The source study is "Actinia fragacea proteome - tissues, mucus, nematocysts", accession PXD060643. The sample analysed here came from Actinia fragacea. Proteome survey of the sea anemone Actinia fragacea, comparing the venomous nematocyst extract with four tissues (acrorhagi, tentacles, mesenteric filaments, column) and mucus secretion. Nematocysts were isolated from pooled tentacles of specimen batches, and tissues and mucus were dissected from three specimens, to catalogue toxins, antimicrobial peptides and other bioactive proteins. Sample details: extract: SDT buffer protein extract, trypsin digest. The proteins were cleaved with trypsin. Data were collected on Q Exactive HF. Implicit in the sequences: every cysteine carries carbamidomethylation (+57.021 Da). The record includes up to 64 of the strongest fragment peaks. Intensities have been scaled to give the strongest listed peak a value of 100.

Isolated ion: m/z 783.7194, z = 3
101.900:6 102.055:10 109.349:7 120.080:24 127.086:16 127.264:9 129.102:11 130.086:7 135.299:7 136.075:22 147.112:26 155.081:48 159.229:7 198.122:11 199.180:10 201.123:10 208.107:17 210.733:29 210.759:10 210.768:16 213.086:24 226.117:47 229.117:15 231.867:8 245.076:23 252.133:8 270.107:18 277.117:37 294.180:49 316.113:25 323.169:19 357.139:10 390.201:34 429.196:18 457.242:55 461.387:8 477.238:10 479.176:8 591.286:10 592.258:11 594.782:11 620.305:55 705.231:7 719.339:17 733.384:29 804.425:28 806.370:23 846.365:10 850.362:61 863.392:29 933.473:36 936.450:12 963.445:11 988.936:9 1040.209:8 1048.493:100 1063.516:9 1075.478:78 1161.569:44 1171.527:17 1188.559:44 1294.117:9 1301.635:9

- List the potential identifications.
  {"GPAPPGNQSGPDIIDEAIYYFK": "firm"}

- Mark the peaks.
  * 102.06 = E immonium
* 120.08 = F immonium
* 127.09 = a2
* 129.10 = y1-H2O
* 130.09 = y1-NH3
* 136.08 = Y immonium
* 147.11 = y1
* 155.08 = b2
* 198.12 = a3
* 201.12 = internal DI-CO
* 208.11 = b3-H2O
* 213.09 = internal PD
* 226.12 = b3
* 229.12 = internal DI
* 245.08 = internal DE
* 252.13 = internal PPG
* 270.11 = internal GPD
* 294.18 = y2
* 316.11 = internal DEA
* 323.17 = b4
* 357.14 = internal SGPD
* 429.20 = internal IDEA
* 457.24 = y3
* 477.24 = b6
* 591.29 = b7
* 620.31 = y4
* 719.34 = b8
* 733.38 = y5
* 804.43 = y6
* 806.37 = b9
* 846.37 = b10-NH3
* 863.39 = b10
* 933.47 = y7
* 1048.49 = y8
* 1075.48 = b12
* 1161.57 = y9
* 1171.53 = b13-NH3
* 1188.56 = b13
* 1301.64 = b14

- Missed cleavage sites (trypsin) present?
  None present.

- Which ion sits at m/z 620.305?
  m/z 620.305 represents y4, namely the last 4 residues (YYFK), charge 1+.

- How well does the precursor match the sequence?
  The theoretical value, m/z 783.7181, yields a relative error of +1.7 ppm.

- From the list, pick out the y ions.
  y1, y2, y3, y4, y5, y6, y7, y8 and y9.